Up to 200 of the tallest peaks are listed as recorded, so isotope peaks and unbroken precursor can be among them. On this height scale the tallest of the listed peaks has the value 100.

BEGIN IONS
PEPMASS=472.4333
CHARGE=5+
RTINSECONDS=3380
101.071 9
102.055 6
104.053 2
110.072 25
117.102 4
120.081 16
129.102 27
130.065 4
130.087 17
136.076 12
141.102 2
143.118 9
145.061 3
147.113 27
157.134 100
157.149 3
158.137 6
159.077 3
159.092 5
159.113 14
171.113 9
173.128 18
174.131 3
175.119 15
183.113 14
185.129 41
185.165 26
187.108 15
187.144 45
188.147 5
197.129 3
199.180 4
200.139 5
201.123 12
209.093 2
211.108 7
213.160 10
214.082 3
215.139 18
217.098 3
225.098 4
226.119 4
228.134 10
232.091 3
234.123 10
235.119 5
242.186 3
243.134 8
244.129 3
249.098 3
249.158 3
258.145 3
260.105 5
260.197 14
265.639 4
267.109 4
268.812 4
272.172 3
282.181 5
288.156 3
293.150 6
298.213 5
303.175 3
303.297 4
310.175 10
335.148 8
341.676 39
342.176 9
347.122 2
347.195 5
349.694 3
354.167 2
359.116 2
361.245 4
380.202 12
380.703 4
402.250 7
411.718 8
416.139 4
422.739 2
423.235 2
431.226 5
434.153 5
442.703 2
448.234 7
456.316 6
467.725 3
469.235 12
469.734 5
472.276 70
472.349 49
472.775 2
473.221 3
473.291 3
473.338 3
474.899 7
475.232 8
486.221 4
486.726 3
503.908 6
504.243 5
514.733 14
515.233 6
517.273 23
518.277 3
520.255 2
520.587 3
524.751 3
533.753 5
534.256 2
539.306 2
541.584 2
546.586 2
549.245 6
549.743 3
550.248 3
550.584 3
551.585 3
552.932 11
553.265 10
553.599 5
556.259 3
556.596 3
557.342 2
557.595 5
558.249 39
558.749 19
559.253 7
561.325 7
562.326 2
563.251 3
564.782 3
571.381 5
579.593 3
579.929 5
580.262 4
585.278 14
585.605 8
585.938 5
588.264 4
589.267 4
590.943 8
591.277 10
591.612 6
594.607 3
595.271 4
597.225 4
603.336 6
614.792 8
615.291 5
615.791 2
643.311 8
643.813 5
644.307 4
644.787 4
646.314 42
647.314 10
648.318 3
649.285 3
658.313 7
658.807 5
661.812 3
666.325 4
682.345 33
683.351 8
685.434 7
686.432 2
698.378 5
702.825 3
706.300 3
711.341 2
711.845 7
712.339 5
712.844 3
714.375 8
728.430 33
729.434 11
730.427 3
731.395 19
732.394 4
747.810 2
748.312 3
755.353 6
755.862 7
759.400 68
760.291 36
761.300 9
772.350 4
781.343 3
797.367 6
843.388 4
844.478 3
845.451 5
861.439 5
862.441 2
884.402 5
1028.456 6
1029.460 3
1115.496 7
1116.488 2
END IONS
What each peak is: H immonium 110.072; y1 175.119; b7++ 469.235; Q immonium 101.071; y6++ 411.718; E immonium 102.055; b7++ iso1 469.734; y8++ 533.753; y5++ 347.195; W immonium 159.092; y9-NH3++ 589.267; b2-H2O 226.119; y10++ 661.812; y12+++ iso1 520.587; y2 272.172; b11-NH3++ 702.825; b2 244.129; y8-H2O++ 524.751; y8++ iso1 534.256; b11++ 711.341; y12+++ 520.255; y4-NH3 539.306
Top hit: DKQWLEHVQQEDEHQRPR
Confidence: good, 90%
Modifications: none; Calculated mass: 2357.1261 Da; Error: +1.7 ppm; Intensity explained: 7%; Cleavages seen: 10 of 17; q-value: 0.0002; Protein match: Intersectin-1 (ITSN1, Q15811); Taxon: Homo sapiens; Neutral mass: 2357.130 Da

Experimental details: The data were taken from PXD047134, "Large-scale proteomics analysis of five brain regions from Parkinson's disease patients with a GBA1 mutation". Source organism: Homo sapiens. Tissue lysed in 5% SDS, S-Trap digestion with trypsin, nanoUPLC C18 (T3 HSS) 150 min gradient, Q Exactive HFX, data-dependent acquisition Top20. The sample: material: brain tissue; clinical group: idiopathic Parkinson's disease. Digest: trypsin. MS2 fragmentation method: HCD.